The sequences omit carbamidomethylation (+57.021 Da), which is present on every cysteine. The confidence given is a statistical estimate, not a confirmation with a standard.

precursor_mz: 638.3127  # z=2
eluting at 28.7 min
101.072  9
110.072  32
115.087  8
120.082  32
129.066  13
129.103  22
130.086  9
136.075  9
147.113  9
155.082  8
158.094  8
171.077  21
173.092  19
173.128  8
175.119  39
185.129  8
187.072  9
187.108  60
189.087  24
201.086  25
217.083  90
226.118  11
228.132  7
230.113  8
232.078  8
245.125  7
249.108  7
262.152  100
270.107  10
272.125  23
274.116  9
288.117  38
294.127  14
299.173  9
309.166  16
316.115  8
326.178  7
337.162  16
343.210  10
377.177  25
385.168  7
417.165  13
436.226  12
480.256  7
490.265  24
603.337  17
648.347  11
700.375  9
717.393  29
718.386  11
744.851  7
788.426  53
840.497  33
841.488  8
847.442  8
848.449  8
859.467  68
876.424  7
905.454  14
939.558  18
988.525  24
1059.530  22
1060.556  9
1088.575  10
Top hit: TDAEAANLIDSR, probability 0.99
Modified residues: none; Formula: C51H86N16O22; Precursor error: +0.5 ppm; Intensity explained: 57%; Cleavages seen: 10 of 11; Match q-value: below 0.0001; Protein match: Putative isocitrate lyase subunit A (aceAa, O07718); Residues: 253-264; Precursor neutral mass: 1274.611 Da
Fragment annotation: 158.09 -> y1-17; 173.09 -> int(AE-28); 175.12 -> y1; 187.07 -> int(DA); 189.09 -> a2; 201.09 -> int(AE); 217.08 -> b2; 245.13 -> y2-17; 262.15 -> y2; 270.11 -> b3-18; 272.13 -> int(AEA); 288.12 -> b3; 299.17 -> int(ANL); 316.12 -> int(DAE); 377.18 -> y3; 417.17 -> b4; 490.27 -> y4; 603.34 -> y5; 700.38 -> y6-17; 717.39 -> y6; 788.43 -> y7; 859.47 -> y8; 988.53 -> y9; 1059.53 -> y10

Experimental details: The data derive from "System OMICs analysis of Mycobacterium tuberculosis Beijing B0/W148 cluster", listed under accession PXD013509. The sample originates from Mycobacterium tuberculosis. Recorded for this sample: material: cells; medium: Middlebrook 7H9 with OADC; extract: whole-cell lysate, in-gel trypsin digest. The digestion used trypsin. Recorded on Q Exactive.